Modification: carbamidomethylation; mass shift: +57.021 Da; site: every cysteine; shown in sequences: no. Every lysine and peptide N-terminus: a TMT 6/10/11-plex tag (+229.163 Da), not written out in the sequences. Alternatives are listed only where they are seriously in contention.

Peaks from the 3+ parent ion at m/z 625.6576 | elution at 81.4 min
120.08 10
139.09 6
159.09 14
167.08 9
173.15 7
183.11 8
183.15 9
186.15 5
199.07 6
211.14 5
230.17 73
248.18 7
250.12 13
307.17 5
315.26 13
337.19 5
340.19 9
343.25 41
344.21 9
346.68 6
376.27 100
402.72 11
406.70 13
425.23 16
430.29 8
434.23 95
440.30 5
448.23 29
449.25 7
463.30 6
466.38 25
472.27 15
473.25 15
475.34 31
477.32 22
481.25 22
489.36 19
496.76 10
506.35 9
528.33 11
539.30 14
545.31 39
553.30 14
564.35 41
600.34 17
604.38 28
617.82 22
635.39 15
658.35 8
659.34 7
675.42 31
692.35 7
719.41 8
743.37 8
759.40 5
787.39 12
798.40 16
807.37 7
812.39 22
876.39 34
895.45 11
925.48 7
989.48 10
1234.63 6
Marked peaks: y1 +K = 376.27 | y2 +V = 475.34 | y3 +E = 604.38 | y4 +A = 675.42 | b2 +SL = 430.29 | b3 +D = 545.31 | b4 +M(ox) = 692.35 | b5 +D = 807.37 | b5-CH4SO = 743.37 | b6-H3PO4 = 876.39 | b7-H3PO4 = 989.48 | intact tag = 230.17
Best candidate: SLDM(ox)DS(ph)IIAEVK (98%)
Monoisotopic mass: 1873.9514 Da
Precursor error: -0.2 ppm
Matched intensity: 34%
Bonds covered: 8 of 11
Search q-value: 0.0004
Protein: Keratin, type II cytoskeletal 8 (KRT8, P05787)
Observed mass: 1873.951 Da

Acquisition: The sample was prepared from Homo sapiens. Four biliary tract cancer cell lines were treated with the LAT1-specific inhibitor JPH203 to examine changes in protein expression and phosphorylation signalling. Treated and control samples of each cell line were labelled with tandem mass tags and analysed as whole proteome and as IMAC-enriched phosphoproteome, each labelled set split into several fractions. The enzyme used for digestion was trypsin. The mass spectrometer used for acquisition was Q Exactive.